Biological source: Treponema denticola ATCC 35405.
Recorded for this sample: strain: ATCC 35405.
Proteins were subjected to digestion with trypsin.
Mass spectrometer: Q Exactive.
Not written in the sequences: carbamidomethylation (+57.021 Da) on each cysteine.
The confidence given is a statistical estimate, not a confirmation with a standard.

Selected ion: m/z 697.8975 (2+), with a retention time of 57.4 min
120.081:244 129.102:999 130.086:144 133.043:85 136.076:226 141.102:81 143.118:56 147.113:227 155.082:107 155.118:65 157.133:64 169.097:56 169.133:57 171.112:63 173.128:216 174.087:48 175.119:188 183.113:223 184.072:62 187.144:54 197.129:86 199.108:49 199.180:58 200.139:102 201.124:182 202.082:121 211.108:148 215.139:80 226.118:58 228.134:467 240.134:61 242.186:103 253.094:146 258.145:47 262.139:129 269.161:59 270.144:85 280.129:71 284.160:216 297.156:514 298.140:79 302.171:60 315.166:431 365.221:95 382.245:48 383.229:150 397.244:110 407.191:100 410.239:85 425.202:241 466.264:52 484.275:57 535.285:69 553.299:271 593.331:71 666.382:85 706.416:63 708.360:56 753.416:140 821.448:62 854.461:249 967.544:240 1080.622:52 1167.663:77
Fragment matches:
y1-H2O 129.10
y1-NH3 130.09
imm. Y 136.08
y1 147.11
int SI-CO 173.13
int NS-CO 174.09
int SI-H2O 183.11
int NS-H2O 184.07
int LT-CO 187.14
int LT-H2O 197.13
a2 200.14
int SI 201.12
int NS 202.08
b2-NH3 211.11
int LT 215.14
b2 228.13
int IK 242.19
y2 262.14
int LTS-H2O 284.16
b3-H2O 297.16
b3-NH3 298.14
int LTS 302.17
b3 315.17
y3-H2O 407.19
b4-H2O 410.24
y3 425.20
y8(2+) 484.28
y4-H2O 535.29
y4 553.30
y5 666.38
y6 753.42
y7 854.46
y8 967.54
y9 1080.62
y10 1167.66
Assignment: LNSILTSIKYDK
Match confidence: 99%
PTMs: none | Theoretical neutral mass: 1393.7817 Da | Mass error: -0.9 ppm | Matched intensity: 73% | Source protein: VWFA domain-containing protein (TDE_2694, Q73J82) | Location: 729-740 | Protein's organism: Treponema denticola | Neutral mass: 1393.780 Da